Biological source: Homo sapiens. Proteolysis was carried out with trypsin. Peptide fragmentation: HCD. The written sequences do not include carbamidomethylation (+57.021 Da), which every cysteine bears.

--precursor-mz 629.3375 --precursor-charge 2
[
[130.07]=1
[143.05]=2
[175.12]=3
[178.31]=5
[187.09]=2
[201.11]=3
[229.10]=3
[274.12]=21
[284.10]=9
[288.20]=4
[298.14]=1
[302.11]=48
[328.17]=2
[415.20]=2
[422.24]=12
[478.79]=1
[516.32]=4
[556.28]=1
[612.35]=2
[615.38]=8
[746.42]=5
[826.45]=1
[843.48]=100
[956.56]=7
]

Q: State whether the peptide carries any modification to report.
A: No, nothing to report.

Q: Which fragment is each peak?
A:
175.12  y1 +R
288.20  y2 +L
516.32  y4 +VE
615.38  y5 +V
746.42  y6 +M
843.48  y7 +P
422.24  y7^2
956.56  y8 +I
478.79  y8^2
302.11  b2 +DW
415.20  b3 +I
826.45  y7-NH3
284.10  b2-H2O
274.12  a2
201.11  internal-PM-CO
229.10  internal-PM
328.17  internal-PMV
556.28  internal-PMVVE

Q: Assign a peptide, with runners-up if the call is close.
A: DWIPMVVELR [secure]

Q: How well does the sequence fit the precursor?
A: The expected m/z is 629.3366, making the error +1.4 ppm.

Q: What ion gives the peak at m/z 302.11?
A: m/z 302.11 represents b2, namely the first 2 residues (DW), charge 1+.

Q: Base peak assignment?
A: m/z 843.48 = y7; the last 7 residues (PMVVELR), charge 1+.